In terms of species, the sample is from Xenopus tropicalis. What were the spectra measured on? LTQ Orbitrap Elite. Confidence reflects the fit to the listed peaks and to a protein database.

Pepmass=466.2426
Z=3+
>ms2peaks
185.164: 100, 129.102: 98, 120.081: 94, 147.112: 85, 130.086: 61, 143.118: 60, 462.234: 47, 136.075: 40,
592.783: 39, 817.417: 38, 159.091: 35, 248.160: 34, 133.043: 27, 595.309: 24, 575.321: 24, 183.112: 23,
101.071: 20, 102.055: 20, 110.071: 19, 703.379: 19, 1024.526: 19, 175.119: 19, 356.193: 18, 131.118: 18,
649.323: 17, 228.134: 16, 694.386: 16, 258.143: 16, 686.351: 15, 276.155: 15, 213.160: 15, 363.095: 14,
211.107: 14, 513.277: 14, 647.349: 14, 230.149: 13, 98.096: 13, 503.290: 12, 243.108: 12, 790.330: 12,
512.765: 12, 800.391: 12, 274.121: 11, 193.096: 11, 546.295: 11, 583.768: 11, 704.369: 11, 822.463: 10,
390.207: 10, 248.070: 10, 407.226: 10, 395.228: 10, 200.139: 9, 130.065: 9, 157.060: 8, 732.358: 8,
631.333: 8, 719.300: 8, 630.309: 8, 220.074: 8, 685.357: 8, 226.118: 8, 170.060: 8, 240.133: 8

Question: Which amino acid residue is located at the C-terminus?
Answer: Lysine (K).

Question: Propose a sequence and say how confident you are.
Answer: VLC(+57.02)SDKVEAFTK
Est. probability: 0.99

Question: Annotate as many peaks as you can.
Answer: 102.055 is imm. E | 120.081 is imm. F | 129.102 is y1-H2O | 130.086 is y1-NH3 | 133.043 is imm. C(cam) | 147.112 is y1 | 185.164 is a2 | 213.160 is b2 | 230.149 is y2-H2O | 248.160 is y2 | 363.095 is C(+57.02)SD internal | 395.228 is y3 | 512.765 is y9++ | 583.768 is y10-H2O++ | 592.783 is y10++ | 595.309 is y5 | 649.323 is y11++ | 694.386 is y6 | 822.463 is y7 | 1024.526 is y9

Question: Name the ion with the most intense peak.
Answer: m/z 185.164 is a2: the first 2 residues (VL), charge 1+, minus CO.